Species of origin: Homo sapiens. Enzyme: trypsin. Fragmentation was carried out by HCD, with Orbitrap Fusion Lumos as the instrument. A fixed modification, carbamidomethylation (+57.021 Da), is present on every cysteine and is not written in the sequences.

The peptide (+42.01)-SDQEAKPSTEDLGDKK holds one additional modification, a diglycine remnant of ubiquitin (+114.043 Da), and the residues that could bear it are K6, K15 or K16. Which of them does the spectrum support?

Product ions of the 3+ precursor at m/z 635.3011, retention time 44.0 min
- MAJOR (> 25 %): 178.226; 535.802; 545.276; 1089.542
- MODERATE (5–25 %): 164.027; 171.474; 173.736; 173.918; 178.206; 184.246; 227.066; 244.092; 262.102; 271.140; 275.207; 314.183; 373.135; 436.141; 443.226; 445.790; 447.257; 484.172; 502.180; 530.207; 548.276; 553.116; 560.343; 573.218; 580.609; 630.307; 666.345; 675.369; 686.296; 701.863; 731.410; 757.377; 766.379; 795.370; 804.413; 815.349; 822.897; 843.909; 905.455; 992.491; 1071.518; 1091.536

With the modification at K6, the peptide reads (+42.01)-SDQEAK(+114.04)PSTEDLGDKK. Localization to K6 is in line with y(10)^2 at 545.276, y(8) at 905.455 and y(10) at 1089.542; localization to K15 is not. Checked against y(10)^2 at 545.276, y(8) at 905.455 and y(10) at 1089.542: K6 fits, no fit for K16.

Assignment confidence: near certain, 99%
Fragment matches: 275.207 y(2); 447.257 y(4); 560.343 y(5); 675.369 y(6); 804.413 y(7); 905.455 y(8); 992.491 y(9); 1089.542 y(10); 545.276 y(10)^2; 666.345 y(11)^2; 701.863 y(12)^2; 766.379 y(13)^2; 373.135 b(3); 502.180 b(4); 573.218 b(5); 815.349 b(6); 1071.518 y(10)-H2O; 757.377 y(13)-H2O^2; 227.066 b(2)-H2O; 484.172 b(4)-H2O; 244.092 internal DQ; 314.183 internal AK(+114.04); 443.226 internal EAK(+114.04); 530.207 internal PSTED